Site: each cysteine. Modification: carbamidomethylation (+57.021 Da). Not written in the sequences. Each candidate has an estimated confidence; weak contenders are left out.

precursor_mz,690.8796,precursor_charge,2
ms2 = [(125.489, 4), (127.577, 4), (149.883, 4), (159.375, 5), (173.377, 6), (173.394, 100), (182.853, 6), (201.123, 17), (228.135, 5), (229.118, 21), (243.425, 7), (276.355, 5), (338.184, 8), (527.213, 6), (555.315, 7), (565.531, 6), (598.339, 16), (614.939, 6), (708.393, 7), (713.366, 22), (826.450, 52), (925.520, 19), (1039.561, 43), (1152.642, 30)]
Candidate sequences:
1. VELNVLDFLYR, near certain, 99%
Mods: none; Molecular formula: C65H101N15O18; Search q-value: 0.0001; Protein: Long-chain-fatty-acid--CoA ligase (FEAC_01680, A0A0D8FYC7); Residues: 3-13; Measured neutral mass: 1379.745 Da
Annotated peaks:
m/z 201.123: a2
m/z 228.135: int. LN
m/z 229.118: b2
m/z 338.184: y2
m/z 555.315: b5
m/z 598.339: y4
m/z 713.366: y5
m/z 826.450: y6
m/z 925.520: y7
m/z 1039.561: y8
m/z 1152.642: y9

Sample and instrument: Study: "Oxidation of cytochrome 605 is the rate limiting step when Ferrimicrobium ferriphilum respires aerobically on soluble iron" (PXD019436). The sample material stems from Ferrimicrobium acidiphilum DSM 19497. Recorded for this sample: run type: fraction series; strain: DSM 19497; material: cells; fraction: basic reverse phase fraction 04. Digested with trypsin. Mass spectrometer: Orbitrap Fusion. Fragmentation method: HCD.